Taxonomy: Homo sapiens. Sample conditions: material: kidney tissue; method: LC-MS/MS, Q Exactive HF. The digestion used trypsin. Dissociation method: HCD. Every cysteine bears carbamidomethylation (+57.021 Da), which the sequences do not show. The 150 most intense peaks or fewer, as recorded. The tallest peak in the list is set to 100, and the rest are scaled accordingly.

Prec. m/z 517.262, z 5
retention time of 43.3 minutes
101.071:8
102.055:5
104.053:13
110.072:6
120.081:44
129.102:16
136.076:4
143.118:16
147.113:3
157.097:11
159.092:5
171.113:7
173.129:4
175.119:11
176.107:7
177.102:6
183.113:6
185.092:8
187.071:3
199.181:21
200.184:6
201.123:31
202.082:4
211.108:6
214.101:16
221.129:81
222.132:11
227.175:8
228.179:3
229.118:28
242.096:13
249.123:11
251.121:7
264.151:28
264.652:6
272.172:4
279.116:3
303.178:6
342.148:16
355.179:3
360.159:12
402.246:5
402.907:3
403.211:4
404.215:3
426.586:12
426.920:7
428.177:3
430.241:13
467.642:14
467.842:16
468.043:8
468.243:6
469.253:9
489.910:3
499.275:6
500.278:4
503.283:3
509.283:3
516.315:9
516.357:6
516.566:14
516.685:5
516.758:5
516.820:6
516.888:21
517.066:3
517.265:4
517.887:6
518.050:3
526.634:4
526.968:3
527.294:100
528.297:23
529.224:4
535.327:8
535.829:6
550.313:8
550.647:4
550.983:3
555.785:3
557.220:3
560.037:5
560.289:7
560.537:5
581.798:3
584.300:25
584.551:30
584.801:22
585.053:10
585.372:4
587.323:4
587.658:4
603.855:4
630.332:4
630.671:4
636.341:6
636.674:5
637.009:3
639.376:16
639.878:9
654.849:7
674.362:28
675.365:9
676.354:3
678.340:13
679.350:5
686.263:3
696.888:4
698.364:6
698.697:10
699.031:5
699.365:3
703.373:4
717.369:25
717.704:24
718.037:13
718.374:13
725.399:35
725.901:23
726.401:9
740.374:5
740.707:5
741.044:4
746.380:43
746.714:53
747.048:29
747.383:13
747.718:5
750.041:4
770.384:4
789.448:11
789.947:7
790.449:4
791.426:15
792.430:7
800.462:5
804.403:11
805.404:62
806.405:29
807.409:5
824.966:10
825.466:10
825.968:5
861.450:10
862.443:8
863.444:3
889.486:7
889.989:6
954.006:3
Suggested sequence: TFPSGGEEEAKGDAHLRPTSLVQR
Chance of being right: 90%
Backbone bonds with an ion: 17 of 23; Protein match: 182 kDa tankyrase-1-binding protein (TNKS1BP1, Q9C0C2); Position in protein: 403-426; Taxon: Homo sapiens; Precursor neutral mass: 2581.274 Da; Order not fixed by the main ion series: T1-F2, G6-E7, L16-R17, P18-L21
Annotation: imm Q at 101.07; imm E at 102.06; imm H at 110.07; imm F at 120.08; y1 at 175.12; internal SGG at 202.08; a2 at 221.13; a2 isotope at 222.13; b2 at 249.12; y2 at 303.18; y3 at 402.25; y10 3+ at 402.91; y11 3+ at 426.59; y11 3+ isotope at 426.92; internal PSGGE at 428.18; y22 5+ at 467.64; y22 5+ isotope at 467.84; y22 5+ 2nd isotope at 468.04; y22 5+ 3rd isotope at 468.24; prec 5+ at 517.27; y14 3+ at 526.63; y14 3+ isotope at 526.97; y9 2+ at 535.33; y9 2+ isotope at 535.83; y15 3+ at 550.31; y15 3+ isotope at 550.65; y15 3+ 2nd isotope at 550.98; internal PSGGEE at 557.22; y10 2+ at 603.86; y17 3+ at 636.34; y17 3+ isotope at 636.67; y17 3+ 2nd isotope at 637.01; y11 2+ at 639.38; y11 2+ isotope at 639.88; y12 2+ at 696.89; y19 3+ at 698.36; y19 3+ isotope at 698.70; y19 3+ 2nd isotope at 699.03; y19 3+ 3rd isotope at 699.37; y20 3+ at 717.37; y20 3+ isotope at 717.70; y20 3+ 2nd isotope at 718.04; y20 3+ 3rd isotope at 718.37; y13 2+ at 725.40; y13 2+ isotope at 725.90; y13 2+ 2nd isotope at 726.40; y21 3+ at 746.38; y21 3+ isotope at 746.71; y21 3+ 2nd isotope at 747.05; y21 3+ 3rd isotope at 747.38; y14 2+ at 789.45; y14 2+ isotope at 789.95; y14 2+ 2nd isotope at 790.45; y7 at 800.46; y15 2+ at 824.97; y15 2+ isotope at 825.47; y15 2+ 2nd isotope at 825.97; y16 2+ at 889.49; y16 2+ isotope at 889.99; y17 2+ at 954.01